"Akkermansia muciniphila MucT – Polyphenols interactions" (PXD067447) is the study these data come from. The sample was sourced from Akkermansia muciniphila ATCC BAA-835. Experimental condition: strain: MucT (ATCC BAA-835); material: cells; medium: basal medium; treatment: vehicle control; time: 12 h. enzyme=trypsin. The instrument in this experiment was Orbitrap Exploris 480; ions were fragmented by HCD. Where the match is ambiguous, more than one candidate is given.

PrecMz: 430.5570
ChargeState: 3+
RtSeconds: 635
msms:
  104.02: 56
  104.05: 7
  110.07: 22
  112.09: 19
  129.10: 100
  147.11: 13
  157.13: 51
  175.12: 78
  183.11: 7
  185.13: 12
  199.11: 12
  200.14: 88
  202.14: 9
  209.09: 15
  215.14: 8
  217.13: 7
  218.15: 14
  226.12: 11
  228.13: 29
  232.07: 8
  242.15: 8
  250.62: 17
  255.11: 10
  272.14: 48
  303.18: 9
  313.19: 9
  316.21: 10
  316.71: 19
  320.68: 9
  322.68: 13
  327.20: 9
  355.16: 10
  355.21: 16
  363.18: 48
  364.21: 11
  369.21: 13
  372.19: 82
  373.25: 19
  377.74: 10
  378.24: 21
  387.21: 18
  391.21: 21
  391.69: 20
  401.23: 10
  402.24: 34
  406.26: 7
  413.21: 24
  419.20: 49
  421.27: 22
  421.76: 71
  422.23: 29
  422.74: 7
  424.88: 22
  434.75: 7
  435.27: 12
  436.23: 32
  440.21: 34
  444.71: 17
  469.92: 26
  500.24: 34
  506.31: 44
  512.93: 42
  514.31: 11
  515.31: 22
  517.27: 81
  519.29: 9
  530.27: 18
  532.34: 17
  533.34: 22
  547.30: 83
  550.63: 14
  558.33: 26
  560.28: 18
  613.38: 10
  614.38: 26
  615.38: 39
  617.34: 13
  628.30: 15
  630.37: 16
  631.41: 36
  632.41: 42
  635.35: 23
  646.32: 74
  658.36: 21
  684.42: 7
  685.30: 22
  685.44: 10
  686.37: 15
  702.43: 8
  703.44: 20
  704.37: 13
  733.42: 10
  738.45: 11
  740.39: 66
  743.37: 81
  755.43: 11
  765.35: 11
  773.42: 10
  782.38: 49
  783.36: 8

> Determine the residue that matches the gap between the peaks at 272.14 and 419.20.
The spacing comes out at 147.06. That corresponds to phenylalanine (F), residue mass 147.07.

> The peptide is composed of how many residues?
10 residues in total.

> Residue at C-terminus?
It is arginine (R).

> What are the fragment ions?
175.12 y1, 303.18 y2, 402.24 y3, 517.27 y4, 646.32 y5, 743.37 y6, 372.19 y6^2, 436.23 y7^2, 272.14 b2, 419.20 b3, 547.30 b4, 322.68 b5^2, 444.71 b7^2, 250.62 y4-17^2, 628.30 y5-18, 363.18 y6-18^2, 255.11 b2-17, 530.27 b4-17, 391.21 a3, 424.88 prec-17^3, 112.09 imm(R-17)

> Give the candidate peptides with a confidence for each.
RDFKPEDVQR (firm, 99%)

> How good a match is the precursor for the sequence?
Calculated m/z: 430.5581; error: -2.5 ppm.

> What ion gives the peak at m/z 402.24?
m/z 402.24, ion y3, the last 3 residues (VQR), charge 1+.

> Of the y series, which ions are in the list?
y1, y2, y3, y4, y5, y6 and y7.

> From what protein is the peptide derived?
Nitroreductase (Amuc_1440, B2UKY9), residues 88 to 97.